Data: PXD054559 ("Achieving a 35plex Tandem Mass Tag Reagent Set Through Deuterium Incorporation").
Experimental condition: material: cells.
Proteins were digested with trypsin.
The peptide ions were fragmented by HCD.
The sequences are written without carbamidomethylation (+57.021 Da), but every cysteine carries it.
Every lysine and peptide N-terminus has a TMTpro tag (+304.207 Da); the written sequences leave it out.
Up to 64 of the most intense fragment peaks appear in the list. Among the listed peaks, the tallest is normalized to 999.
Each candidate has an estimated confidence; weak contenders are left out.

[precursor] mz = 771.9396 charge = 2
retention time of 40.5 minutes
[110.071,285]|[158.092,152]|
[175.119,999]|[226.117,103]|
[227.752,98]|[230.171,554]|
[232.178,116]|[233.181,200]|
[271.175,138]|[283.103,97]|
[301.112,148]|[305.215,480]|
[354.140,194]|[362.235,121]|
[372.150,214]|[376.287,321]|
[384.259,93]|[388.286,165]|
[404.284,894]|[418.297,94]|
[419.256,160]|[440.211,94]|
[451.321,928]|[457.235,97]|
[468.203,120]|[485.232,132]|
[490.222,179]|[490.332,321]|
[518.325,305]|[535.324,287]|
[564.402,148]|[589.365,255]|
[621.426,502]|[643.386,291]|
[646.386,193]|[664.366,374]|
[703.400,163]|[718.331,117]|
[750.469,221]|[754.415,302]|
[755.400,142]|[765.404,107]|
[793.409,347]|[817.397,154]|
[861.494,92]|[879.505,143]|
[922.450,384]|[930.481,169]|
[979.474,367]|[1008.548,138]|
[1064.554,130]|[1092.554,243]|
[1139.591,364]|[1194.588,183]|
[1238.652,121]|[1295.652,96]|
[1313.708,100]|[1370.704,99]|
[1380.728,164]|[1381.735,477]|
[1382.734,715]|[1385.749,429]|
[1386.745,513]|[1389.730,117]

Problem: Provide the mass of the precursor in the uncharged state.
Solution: Applying (m/z − 1.00728) × 2 yields 1541.865 Da.

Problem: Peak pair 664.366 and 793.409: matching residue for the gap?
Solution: Gap: 129.043 | Match: glutamate (E) | Residue mass: 129.043

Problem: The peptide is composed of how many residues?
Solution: It has 8 residues.

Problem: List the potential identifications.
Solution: VMEEEGLK
Certainty: confident, 99%

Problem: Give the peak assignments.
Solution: 305.215 = tag ion | 376.287 = a1 | 404.284 = b1 | 451.321 = y1 | 535.324 = b2 | 564.402 = y2 | 621.426 = y3 | 664.366 = b3 | 750.469 = y4 | 793.409 = b4 | 861.494 = y5-H2O | 879.505 = y5 | 922.450 = b5 | 979.474 = b6 | 1008.548 = y6 | 1092.554 = b7 | 1139.591 = y7

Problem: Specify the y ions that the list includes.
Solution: y1, y2, y3, y4, y5, y6 and y7.

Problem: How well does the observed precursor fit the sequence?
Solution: Compared with the calculated m/z (771.9383), the error amounts to +1.7 ppm.

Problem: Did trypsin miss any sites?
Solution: Zero missed sites.

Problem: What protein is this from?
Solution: Serine/threonine-protein kinase 38 (STK38, Q15208), residues 51 to 58.